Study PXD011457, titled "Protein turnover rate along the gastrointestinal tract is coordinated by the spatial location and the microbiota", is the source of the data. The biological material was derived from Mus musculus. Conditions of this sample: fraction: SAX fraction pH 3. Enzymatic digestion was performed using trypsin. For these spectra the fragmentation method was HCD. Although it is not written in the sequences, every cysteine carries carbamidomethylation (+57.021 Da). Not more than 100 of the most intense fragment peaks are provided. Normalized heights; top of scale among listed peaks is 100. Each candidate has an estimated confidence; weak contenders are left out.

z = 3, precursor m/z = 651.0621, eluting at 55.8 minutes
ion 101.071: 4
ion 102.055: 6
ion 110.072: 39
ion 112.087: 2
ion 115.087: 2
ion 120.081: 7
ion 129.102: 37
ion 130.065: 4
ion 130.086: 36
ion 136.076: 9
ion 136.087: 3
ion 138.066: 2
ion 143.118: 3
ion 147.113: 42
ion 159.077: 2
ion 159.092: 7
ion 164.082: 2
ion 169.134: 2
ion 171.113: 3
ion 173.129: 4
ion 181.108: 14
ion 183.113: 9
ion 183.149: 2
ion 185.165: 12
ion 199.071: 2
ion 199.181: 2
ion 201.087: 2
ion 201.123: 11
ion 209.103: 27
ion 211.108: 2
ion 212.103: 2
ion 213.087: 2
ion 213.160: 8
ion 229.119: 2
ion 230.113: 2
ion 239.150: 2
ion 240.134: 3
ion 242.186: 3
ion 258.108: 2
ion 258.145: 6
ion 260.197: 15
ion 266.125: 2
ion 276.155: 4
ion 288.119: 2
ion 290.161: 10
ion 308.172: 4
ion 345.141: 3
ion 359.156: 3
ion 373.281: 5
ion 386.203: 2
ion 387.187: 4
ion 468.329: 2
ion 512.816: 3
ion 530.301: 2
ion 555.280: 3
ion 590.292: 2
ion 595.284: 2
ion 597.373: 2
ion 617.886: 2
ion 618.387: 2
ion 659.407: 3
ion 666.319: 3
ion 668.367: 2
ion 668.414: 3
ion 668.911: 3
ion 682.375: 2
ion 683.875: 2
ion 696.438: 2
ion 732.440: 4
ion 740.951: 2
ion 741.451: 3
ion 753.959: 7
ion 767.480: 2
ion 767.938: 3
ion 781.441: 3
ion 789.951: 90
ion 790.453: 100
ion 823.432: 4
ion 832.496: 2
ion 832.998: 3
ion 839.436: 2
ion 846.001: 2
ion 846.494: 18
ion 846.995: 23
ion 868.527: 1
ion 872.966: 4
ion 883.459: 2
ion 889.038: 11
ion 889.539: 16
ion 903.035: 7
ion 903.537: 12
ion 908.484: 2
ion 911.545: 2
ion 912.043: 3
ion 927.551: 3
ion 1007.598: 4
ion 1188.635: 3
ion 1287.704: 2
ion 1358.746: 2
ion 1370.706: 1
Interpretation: LVVREVATRPLTQDLLK
Reliability: very strong
Runners-up: n/a
PTMs: none
Monoisotopic mass: 1950.1626 Da
Error: +1.0 ppm
Bond coverage: 13 of 16
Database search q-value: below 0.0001
Taxon: Mus musculus
Peak annotations: 790.453 is b_14++ M+1; 789.951 is b_14++; 147.113 is y_1; 129.102 is y_1-H2O; 130.086 is y_1-NH3; 846.995 is b_15++ M+1; 846.494 is b_15++; 260.197 is y_2; 185.165 is a_2; 903.537 is b_16++ M+1; 213.160 is b_2; 903.035 is b_16++; 102.055 is immonium E; 373.281 is y_3; 1007.598 is b_9-NH3; 101.071 is immonium Q; 732.440 is b_13++; 781.441 is b_14-NH3++; 668.911 is b_12++ M+1; 555.280 is PLTQD internal; 512.816 is b_9++; 242.186 is y_2-H2O; 668.414 is b_12++; 659.407 is b_12-H2O++; 927.551 is y_8; 345.141 is TQD internal; 468.329 is b_4; 597.373 is b_5; 618.387 is b_11++ M+1; 767.480 is b_7; 112.087 is immonium R-NH3; 696.438 is b_6; 617.886 is b_11++; 868.527 is b_8